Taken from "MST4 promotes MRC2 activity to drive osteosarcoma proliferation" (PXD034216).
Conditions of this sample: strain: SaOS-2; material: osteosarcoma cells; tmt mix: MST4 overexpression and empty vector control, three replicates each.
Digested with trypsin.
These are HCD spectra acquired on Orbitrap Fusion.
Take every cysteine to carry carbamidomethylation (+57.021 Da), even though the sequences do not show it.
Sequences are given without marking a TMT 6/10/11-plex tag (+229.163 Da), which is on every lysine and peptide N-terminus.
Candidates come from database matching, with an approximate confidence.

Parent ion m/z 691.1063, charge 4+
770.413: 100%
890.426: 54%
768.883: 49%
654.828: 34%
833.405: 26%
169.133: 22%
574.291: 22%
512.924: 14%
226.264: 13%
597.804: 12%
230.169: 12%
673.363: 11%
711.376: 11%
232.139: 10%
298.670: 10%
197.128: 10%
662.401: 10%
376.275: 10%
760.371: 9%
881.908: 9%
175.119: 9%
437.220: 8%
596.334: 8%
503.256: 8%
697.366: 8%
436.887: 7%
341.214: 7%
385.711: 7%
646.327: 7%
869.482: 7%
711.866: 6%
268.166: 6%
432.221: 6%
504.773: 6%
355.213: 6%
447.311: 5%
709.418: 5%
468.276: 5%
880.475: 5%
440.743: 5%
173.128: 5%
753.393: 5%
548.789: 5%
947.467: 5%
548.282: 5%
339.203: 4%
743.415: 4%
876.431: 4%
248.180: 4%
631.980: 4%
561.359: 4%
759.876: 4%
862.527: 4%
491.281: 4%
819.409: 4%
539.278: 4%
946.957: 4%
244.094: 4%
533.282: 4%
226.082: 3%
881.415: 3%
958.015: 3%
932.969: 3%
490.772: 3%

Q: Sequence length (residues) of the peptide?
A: 23 residues.

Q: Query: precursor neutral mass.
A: 2760.396 Da [(m/z − 1.00728) × 4].

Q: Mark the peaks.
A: {"770.41": "y8", "890.43": "b13^2+", "768.88": "b11^2+", "654.83": "b9^2+", "833.41": "b12^2+", "169.13": "internal VP-28", "574.29": "y6", "512.92": "b11^3+", "597.80": "b8^2+", "230.17": "intact tag", "673.36": "y7", "711.38": "b10^2+", "232.14": "y2", "197.13": "internal VP", "760.37": "b11-17^2+", "881.91": "b13-17^2+", "175.12": "y1", "437.22": "b9^3+ isotope", "503.26": "y5", "436.89": "b9^3+", "385.71": "y8^2+", "869.48": "y9", "268.17": "internal PVA", "432.22": "y4", "504.77": "b6^2+", "880.48": "b5", "440.74": "b5^2+", "753.39": "y8-17", "339.20": "internal PVAA", "743.42": "b4", "759.88": "b11-18^2+", "539.28": "internal PVAAAE", "946.96": "b14^2+", "244.09": "internal EN", "533.28": "b7^2+", "226.08": "internal EN-18", "881.42": "b13-18^2+"}

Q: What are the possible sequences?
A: VREEHQGENLDENLVPVAAAEGR (confidence 99%)